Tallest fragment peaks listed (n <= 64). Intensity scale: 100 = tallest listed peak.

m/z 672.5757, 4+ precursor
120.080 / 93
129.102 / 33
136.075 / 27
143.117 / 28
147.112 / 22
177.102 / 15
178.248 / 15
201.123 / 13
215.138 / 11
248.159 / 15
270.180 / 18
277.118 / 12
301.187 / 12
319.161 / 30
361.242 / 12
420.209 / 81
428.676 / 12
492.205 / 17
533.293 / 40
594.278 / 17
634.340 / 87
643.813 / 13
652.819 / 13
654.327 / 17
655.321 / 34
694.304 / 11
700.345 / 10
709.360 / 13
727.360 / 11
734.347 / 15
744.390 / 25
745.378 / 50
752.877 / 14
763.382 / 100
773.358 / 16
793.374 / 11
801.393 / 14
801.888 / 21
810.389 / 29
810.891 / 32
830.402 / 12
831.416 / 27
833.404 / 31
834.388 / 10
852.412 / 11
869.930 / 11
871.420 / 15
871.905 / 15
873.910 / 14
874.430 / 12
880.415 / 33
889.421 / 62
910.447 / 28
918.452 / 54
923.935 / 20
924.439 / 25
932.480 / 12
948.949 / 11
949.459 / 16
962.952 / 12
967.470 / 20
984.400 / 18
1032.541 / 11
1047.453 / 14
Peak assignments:
147.112	y1
319.161	y3
420.209	y4
533.293	y5
634.340	y6
763.382	y7
910.447	y8
967.470	y9
694.304	b6
793.374	b7
652.819	b11^2+
709.360	b12^2+
752.877	b13^2+
810.389	b14^2+
889.421	b16^2+
962.952	b17^2+
129.102	y1-H2O
745.378	y7-H2O
949.459	y9-H2O
594.278	b10-H2O^2+
643.813	b11-H2O^2+
880.415	b16-H2O^2+
201.123	int(LS)
215.138	int(TL)
277.118	int(FE)
120.080	immonium F
136.075	immonium Y
810.891	b14^2+ isotope
Interpretation: EGKDTYVQFHVLSDTGFETLTGDK
Conf.: firm, 99%
Mass error: -0.9 ppm
Neutral mass: 2686.274 Da
Order not shown by the fragments: E1-Y6, Q8-V11, G22-D23

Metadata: Experimental condition: organism: Saccharomyces cerevisiae. Peptides were produced with trypsin as the protease. Precursor fragmentation: HCD.